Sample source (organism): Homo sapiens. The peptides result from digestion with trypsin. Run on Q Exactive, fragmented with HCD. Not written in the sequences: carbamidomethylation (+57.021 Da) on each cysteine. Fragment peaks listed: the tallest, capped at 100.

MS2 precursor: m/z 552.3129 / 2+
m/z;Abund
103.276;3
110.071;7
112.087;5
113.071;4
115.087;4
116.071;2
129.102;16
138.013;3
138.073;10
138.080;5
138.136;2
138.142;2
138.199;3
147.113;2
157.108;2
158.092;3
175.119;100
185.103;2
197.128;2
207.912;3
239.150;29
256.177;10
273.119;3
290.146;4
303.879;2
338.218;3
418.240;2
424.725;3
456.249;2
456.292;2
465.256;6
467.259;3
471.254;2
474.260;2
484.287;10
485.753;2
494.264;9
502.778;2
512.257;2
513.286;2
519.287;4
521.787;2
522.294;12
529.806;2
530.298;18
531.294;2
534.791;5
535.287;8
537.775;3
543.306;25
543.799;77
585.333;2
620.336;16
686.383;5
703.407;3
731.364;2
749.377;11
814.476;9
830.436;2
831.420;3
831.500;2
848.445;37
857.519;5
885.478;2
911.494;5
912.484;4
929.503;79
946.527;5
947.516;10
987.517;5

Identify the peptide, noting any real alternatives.
VRVETTKDR
ID confidence: confident
Lower-ranked matches: none

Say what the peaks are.
175.119: y1 +R | 290.146: y2 +D | 418.240: y3 +K | 519.287: y4 +T | 620.336: y5 +T | 749.377: y6 +E | 848.445: y7 +V | 424.725: y7^2 | 502.778: y8^2 +R | 256.177: b2 +VR | 484.287: b4 +VE | 585.333: b5 +T | 686.383: b6 +T | 814.476: b7 +K | 929.503: b8 +D | 465.256: b8^2 | 157.108: y1-18 | 158.092: y1-17 | 273.119: y2-17 | 731.364: y6-18 | 830.436: y7-18 | 831.420: y7-17 | 987.517: y8-17 | 494.264: y8-17^2 | 239.150: b2-17 | 338.218: b3-17 | 467.259: b4-17 | 911.494: b8-18 | 912.484: b8-17 | 456.249: b8-18^2 | 456.292: a4 | 543.306: precursor-18^2 | 543.799: precursor-17^2 | 112.087: imm. R-17

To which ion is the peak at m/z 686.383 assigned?
The ion b6 gives the peak at m/z 686.383; it corresponds to the first 6 residues (VRVETT), charge 1+.

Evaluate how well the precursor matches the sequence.
Against the calculated m/z of 552.3120, the error is +1.6 ppm.

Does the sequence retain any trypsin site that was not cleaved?
Yes, 2; the enzyme did not cut after R2 and K7.

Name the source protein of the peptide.
Myosin-binding protein C, cardiac-type (MYBPC3, Q14896), residues 725 to 733.